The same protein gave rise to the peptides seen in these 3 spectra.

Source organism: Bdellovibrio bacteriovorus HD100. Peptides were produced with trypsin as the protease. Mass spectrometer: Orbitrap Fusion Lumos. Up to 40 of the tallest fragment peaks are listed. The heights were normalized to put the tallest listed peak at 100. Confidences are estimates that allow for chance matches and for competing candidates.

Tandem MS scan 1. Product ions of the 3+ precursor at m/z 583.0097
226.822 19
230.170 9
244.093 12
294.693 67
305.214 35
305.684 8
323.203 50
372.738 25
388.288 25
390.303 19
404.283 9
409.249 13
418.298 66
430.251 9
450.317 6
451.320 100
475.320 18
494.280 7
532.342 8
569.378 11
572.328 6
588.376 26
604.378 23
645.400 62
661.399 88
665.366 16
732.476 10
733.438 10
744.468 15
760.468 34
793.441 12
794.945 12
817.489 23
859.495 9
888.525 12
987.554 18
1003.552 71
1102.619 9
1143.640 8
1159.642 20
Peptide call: (tmtpro)-IWGVGADVGHK(tmtpro) (near certain, 99%)
Identified fragments:
451.320	y1 +K(tmtpro)
588.376	y2 +H
294.693	y2(2+)
645.400	y3 +G
323.203	y3(2+)
744.468	y4 +V
372.738	y4(2+)
859.495	y5 +D
430.251	y5(2+)
987.554	y7 +GA
494.280	y7(2+)
1143.640	y9 +GV
572.328	y9(2+)
665.366	y10(2+) +W
418.298	b1 +(tmtpro)-I
604.378	b2 +W
661.399	b3 +G
760.468	b4 +V
817.489	b5 +G
888.525	b6 +A
1003.552	b7 +D
1102.619	b8 +V
1159.642	b9 +G
390.303	a1
732.476	a4
244.093	int GAD
305.214	cleaved tag

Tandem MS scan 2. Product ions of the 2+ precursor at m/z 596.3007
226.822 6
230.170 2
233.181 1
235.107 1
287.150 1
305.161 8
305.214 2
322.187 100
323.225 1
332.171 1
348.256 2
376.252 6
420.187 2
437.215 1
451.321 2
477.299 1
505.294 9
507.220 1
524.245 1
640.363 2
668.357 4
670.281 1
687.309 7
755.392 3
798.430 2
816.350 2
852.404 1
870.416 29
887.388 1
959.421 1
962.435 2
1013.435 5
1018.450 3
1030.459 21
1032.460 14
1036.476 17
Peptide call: (tmtpro)-AEYSDFR (near certain, 99%)
Identified fragments:
322.187	y2 +FR
437.215	y3 +D
524.245	y4 +S
687.309	y5 +Y
816.350	y6 +E
376.252	b1 +(tmtpro)-A
505.294	b2 +E
668.357	b3 +Y
755.392	b4 +S
870.416	b5 +D
305.161	y2-NH3
420.187	y3-NH3
507.220	y4-NH3
670.281	y5-NH3
852.404	b5-H2O
348.256	a1
477.299	a2
640.363	a3
305.214	cleaved tag

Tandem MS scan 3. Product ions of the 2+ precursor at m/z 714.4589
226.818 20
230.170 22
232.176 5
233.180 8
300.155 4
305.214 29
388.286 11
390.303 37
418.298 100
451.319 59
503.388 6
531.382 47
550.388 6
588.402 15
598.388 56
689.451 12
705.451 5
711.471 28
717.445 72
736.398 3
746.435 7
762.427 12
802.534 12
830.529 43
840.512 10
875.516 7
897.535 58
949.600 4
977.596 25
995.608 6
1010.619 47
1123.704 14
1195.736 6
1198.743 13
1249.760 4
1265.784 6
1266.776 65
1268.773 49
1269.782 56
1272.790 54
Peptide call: (tmtpro)-LIGEIFK(tmtpro) (near certain, 99%)
Identified fragments:
451.319	y1 +K(tmtpro)
598.388	y2 +F
711.471	y3 +I
840.512	y4 +E
897.535	y5 +G
1010.619	y6 +I
418.298	b1 +(tmtpro)-L
531.382	b2 +I
588.402	b3 +G
717.445	b4 +E
830.529	b5 +I
977.596	b6 +F
390.303	a1
503.388	a2
689.451	a4
802.534	a5
949.600	a6
705.451	parent-H2O(2+)
300.155	int IGE
305.214	cleaved tag

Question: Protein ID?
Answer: Uncharacterized protein (Bd2680, Q6MJT8).